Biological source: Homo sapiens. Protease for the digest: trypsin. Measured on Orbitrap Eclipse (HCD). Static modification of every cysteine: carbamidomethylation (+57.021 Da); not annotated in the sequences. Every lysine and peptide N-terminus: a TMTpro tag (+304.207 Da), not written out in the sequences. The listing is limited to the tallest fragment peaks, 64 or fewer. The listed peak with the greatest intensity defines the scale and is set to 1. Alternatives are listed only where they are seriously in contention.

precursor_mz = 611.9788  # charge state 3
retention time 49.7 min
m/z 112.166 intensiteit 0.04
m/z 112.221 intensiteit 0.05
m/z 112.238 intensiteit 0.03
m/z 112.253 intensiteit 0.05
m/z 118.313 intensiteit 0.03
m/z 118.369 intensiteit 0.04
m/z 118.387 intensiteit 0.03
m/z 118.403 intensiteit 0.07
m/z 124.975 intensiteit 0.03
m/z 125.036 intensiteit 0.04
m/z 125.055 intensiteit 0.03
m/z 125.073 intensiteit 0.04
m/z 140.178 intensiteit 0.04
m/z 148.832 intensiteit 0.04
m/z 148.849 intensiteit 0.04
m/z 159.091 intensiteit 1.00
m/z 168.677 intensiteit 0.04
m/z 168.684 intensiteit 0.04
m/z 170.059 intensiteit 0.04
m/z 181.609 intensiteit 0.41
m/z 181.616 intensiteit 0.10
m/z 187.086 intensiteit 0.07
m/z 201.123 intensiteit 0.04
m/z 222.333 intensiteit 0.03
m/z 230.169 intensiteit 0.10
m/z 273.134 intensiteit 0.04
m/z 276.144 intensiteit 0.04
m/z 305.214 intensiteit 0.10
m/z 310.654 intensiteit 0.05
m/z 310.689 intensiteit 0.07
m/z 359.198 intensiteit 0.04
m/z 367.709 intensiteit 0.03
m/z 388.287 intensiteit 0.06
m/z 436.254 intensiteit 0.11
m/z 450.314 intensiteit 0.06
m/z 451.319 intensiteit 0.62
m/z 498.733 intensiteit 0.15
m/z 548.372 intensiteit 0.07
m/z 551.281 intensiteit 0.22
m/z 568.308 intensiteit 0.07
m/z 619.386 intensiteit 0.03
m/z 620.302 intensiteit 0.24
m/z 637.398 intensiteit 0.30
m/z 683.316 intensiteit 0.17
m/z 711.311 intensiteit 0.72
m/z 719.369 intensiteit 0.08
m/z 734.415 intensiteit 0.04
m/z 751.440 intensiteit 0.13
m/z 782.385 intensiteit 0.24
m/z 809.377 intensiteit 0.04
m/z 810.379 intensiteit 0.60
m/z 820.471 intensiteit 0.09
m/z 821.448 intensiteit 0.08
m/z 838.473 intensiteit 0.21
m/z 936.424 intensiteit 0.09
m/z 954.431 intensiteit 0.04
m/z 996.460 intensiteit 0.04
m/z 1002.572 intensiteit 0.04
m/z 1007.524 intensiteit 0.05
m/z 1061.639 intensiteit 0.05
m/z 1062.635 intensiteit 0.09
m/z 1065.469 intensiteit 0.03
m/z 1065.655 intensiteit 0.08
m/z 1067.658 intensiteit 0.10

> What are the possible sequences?
MDCVWSNWK (prob. 99%)

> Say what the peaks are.
451.32 (y_1); 637.40 (y_2); 751.44 (y_3); 838.47 (y_4); 436.25 (b_1); 551.28 (b_2); 711.31 (b_3); 810.38 (b_4); 996.46 (b_5); 619.39 (y_2-H2O); 310.69 (y_2-NH3(2+)); 734.42 (y_3-NH3); 367.71 (y_3-NH3(2+)); 821.45 (y_4-NH3); 1007.52 (y_5-NH3); 683.32 (a_3); 782.39 (a_4); 159.09 (immonium W); 305.21 (whole tag)

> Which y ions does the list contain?
y1, y2, y3 and y4.

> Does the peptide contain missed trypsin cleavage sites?
None present.

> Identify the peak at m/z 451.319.
Ion y_1 is the peak at m/z 451.319: the last residue (K), charge 1+.